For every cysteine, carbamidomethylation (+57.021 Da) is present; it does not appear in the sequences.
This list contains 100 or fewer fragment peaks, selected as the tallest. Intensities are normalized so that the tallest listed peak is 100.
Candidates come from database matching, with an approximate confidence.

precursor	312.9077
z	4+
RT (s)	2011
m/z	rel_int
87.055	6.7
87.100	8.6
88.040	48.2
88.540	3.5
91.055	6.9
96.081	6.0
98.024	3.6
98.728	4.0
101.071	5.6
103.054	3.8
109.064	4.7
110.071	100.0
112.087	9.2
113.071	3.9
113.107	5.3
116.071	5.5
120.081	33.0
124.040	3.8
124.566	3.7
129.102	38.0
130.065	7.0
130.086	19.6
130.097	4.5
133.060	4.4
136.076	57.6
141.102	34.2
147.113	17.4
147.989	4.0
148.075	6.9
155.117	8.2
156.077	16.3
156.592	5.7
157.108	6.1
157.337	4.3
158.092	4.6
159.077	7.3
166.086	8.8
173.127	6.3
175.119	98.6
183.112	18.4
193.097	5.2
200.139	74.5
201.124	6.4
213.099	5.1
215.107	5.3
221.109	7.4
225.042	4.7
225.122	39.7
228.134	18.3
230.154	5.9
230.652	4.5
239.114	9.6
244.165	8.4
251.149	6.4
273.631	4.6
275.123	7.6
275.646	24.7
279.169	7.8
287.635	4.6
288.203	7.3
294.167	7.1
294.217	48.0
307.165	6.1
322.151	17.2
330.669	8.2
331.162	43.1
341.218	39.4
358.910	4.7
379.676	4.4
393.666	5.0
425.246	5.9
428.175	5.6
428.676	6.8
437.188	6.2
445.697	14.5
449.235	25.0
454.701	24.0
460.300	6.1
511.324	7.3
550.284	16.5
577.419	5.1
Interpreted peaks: y1 (175.119); y2++ (156.592); y3 (449.235); y3++ (225.122); y4 (550.284); y4++ (275.646); y7++ (454.701); b2 (228.134); b3 (341.218); y1-H2O (157.108); y1-NH3 (158.092); y2-H2O (294.167); y5-H2O++ (330.669); y5-NH3++ (331.162); y7-H2O++ (445.697); a1 (87.055); a2 (200.139); int(TH) (239.114); int(HH) (275.123); D immonium (88.040); Q immonium (101.071); H immonium (110.071); R-NH3 immonium (112.087)
Peptide: NILDDQTHHR
How sure: confident
Competing matches: none
Modified residues: none
Molecular formula: C51H81N19O18
Monoisotopic mass: 1247.6007 Da
Precursor mass error: +0.8 ppm
Matched intensity: 53%
Cleavages seen: 6 of 9
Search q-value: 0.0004
Protein match: TMED7 (MEDL_52499, A0A8S3UD45)
Position in protein: 113-122
Organism: Mytilus edulis
Neutral mass: 1247.602 Da
Order not shown by the fragments: N1-I2, D4-Q6

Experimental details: This sample is of Mytilus edulis origin. Sample conditions: material: digestive gland mitochondria; extract: phosphoprotein enrichment; treatment: hypoxia-reoxygenation (10 min anoxia, 15 min reoxygenation). Proteins were subjected to digestion with trypsin. Instrument | Q Exactive.